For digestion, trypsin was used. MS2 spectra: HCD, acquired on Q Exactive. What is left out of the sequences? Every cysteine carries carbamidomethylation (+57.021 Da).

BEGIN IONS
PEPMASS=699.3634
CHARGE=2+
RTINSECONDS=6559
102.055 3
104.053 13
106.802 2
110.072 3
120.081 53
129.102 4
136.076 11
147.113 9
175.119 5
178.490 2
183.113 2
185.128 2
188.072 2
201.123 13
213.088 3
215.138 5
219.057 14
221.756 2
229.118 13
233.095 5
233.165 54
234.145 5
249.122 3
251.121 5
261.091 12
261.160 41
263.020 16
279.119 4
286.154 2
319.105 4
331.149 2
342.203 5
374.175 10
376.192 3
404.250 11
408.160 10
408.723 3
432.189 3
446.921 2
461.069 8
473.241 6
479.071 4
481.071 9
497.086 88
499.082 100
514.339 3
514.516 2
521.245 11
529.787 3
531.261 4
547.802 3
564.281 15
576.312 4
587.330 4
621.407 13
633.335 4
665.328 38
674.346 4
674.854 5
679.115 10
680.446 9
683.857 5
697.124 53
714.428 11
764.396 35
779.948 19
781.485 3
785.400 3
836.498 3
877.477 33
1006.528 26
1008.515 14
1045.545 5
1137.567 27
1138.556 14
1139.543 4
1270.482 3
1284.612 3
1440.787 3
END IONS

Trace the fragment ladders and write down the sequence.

The uncharged mass of the precursor at m/z 699.3634 (2+) is 1396.712 Da.

y series, C-terminal end first, starting from the mass of water plus a proton (19.018):
y1 147.113: +128.095 = K
y2 234.145: +87.032 = S
y4 404.250: +170.105 = a mass that would fit A + V, or G + L/I
y5 564.281: +160.031 = C(+57.02)
y6 665.328: +101.047 = T
y7 764.396: +99.068 = V
y8 877.477: +113.081 = L/I
y9 1006.528: +129.051 = E
y10 1137.567: +131.039 = M
Final y -> MH+: 260.15 = a mass that would fit F + L/I

b series, read from the N-terminus, beginning at a proton (1.007):
b2 261.160: +260.153 = a mass that would fit F + L/I
b4 521.245: +260.085 = a mass that would fit E + M

These singly charged ions give only part of the sequence: (260.153 Da)MELVTC(170.105 Da)SK. I and L are not distinguished.

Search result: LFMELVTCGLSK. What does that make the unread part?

260.153 = LF (calculated 260.152)
170.105 = GL (calculated 170.106)
Total: 1396.709 Da calculated, 1396.712 Da from the precursor.

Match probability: 99%
Interpreted peaks: {"imm(E)": 102.055, "imm(M)": 104.053, "imm(F)": 120.081, "y1-H2O": 129.102, "y1": 147.113, "a2": 233.165, "y2": 234.145, "b2": 261.160, "int TCG": 319.105, "int ELV": 342.203, "int MEL": 374.175, "y4": 404.250, "int FME": 408.160, "int TCGL": 432.189, "int MELV": 473.241, "b4": 521.245, "y5": 564.281, "y6": 665.328, "y7": 764.396, "y8": 877.477, "y9": 1006.528, "y10": 1137.567}